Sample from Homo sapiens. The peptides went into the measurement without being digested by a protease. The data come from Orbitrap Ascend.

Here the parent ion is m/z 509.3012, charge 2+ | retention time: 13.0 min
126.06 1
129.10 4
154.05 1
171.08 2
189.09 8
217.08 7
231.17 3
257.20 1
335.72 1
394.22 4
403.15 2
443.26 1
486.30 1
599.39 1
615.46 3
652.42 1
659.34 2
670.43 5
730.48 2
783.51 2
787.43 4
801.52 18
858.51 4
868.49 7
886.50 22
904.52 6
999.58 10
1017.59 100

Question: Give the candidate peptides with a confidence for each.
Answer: SEADKKKVL
Confidence: 99%

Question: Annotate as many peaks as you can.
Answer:
m/z 189.09: a2
m/z 217.08: b2
m/z 231.17: y2
m/z 394.22: b7++
m/z 403.15: b4
m/z 443.26: internal ADKK
m/z 615.46: y5
m/z 659.34: b6
m/z 730.48: y6
m/z 783.51: y7-H2O
m/z 787.43: b7
m/z 801.52: y7
m/z 858.51: a8
m/z 868.49: b8-H2O
m/z 886.50: b8
m/z 1017.59: precursor

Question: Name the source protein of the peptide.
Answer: Heat shock 70 kDa protein 1A (HSPA1A, P0DMV8), residues 563 to 571.

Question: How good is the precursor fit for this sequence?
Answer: The m/z calculates to 509.3006, so the error is +1.2 ppm.

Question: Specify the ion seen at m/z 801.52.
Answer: Ion y7 is the peak at m/z 801.52: the last 7 residues (ADKKKVL), charge 1+.